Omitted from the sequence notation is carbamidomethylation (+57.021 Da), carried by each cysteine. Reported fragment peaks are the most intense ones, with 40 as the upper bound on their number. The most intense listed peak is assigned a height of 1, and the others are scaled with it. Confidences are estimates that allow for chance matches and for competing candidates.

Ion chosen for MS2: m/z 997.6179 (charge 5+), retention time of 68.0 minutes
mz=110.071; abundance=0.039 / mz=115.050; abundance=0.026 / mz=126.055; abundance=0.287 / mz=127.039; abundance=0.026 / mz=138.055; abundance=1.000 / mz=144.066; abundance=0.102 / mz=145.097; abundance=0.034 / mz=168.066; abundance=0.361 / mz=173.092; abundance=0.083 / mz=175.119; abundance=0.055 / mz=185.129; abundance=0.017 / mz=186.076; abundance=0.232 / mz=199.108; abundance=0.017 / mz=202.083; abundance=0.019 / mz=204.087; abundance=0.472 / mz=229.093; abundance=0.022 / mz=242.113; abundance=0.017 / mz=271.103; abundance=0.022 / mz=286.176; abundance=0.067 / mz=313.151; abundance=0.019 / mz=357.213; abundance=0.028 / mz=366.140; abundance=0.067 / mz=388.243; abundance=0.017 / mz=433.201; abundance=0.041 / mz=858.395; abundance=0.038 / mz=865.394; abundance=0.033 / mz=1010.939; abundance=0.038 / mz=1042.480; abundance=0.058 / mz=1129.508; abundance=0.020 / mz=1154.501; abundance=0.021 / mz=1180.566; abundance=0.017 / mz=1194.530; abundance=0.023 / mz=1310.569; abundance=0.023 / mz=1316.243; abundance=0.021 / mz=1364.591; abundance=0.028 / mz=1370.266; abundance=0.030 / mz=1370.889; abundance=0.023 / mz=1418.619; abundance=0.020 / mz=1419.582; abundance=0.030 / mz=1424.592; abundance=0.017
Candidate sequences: none found
Neutral mass: 4983.053 Da

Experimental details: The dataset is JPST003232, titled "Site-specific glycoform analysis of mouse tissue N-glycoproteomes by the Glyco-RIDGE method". This sample is of Mus musculus origin. Tissue proteins digested, glycopeptides enriched and desialylated (sialidase), optionally fractionated on ODS; analysed on monolithic column nanoLC with LTQ Orbitrap Velos, data-dependent HCD. Experimental condition: material: stomach. Digested with trypsin. The experiment used LTQ Orbitrap Velos as its mass spectrometer.